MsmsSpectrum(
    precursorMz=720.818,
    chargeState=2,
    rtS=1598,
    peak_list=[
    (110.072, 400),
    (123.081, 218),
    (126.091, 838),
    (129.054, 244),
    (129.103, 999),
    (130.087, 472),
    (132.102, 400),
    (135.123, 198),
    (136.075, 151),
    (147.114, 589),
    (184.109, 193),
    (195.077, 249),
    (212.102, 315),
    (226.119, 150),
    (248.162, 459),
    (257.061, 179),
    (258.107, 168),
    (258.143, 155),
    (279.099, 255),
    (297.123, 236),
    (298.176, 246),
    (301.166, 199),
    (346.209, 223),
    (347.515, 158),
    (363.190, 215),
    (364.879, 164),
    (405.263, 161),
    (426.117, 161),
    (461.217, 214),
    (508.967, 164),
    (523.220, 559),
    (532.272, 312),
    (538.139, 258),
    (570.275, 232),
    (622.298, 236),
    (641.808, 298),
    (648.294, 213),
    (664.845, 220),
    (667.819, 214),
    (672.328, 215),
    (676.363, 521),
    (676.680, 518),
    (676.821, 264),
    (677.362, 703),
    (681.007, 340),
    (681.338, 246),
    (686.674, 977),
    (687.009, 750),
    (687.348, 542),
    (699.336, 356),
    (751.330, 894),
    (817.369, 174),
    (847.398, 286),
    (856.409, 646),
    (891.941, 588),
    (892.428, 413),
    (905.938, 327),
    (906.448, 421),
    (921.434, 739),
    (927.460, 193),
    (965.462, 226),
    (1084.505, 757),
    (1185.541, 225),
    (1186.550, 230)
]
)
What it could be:
1) NPTYK[Malonyl]EVC[Carbamidomethyl]SEK (99%)
PTMs: malonylation on K5 and carbamidomethylation on C8 | Formula: C60H93N15O24S | Calculated monoisotopic mass: 1439.6239 Da | Explained intensity: 22% | Bonds covered: 6 of 10 | Protein match: Mitochondrial peptide methionine sulfoxide reductase (Msra, Q9D6Y7) | Position in protein: 100-110 | Taxon: Mus musculus | Neutral mass: 1439.621 Da
Labelled peaks:
147.114 y1
363.190 y3
523.220 y4
622.298 y5
751.330 y6
212.102 b2
129.103 y1-H2O
130.087 y1-NH3
258.143 y2-H2O
195.077 b2-NH3
184.109 a2
136.075 imm(Y)

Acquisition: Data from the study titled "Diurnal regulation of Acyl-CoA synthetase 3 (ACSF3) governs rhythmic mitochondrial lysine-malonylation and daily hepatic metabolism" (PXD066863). The sample material stems from Mus musculus. Sample conditions: material: liver; genotype: Acsf3 knockdown (sh-Acsf3); time: 21 hour; extract: anti-malonyl-lysine antibody enrichment; spike-in: heavy SILAC liver reference mix. The protease here was trypsin. Acquisition: HCD on Orbitrap Exploris 480.